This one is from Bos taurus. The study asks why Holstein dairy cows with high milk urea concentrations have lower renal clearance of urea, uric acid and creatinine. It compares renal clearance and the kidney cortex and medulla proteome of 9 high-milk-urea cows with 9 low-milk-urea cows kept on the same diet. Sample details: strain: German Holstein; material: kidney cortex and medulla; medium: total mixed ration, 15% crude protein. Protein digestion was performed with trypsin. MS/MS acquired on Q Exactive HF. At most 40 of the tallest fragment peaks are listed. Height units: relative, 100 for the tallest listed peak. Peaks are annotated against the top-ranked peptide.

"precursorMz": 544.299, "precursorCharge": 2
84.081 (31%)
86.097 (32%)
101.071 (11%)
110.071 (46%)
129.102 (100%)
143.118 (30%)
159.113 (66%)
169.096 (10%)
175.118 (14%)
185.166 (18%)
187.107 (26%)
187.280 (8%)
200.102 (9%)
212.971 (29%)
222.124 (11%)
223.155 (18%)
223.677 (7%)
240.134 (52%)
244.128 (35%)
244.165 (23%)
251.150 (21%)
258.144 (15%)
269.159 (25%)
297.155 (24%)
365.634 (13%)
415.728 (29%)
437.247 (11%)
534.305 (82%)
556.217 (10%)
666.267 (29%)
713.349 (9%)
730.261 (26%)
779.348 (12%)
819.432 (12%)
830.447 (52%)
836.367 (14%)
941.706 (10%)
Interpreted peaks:
269.159 y2 +HL
437.247 y4 +PA
534.305 y5 +P
830.447 y8 +PAQ
415.728 y8++
258.144 b2 +KE
819.432 b8
251.150 y2-H2O
240.134 b2-H2O
297.155 PAQ internal
84.081 immonium K-NH3
86.097 immonium L/I
101.071 immonium Q
110.071 immonium H
Proposed sequence: KEPAQPPAHL, strong, 90%
Mods: none | Explained intensity: 46% | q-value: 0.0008 | Protein match: Superoxide dismutase [Cu-Zn] (CCS, A0AAA9TPX1) | Position in protein: 286-295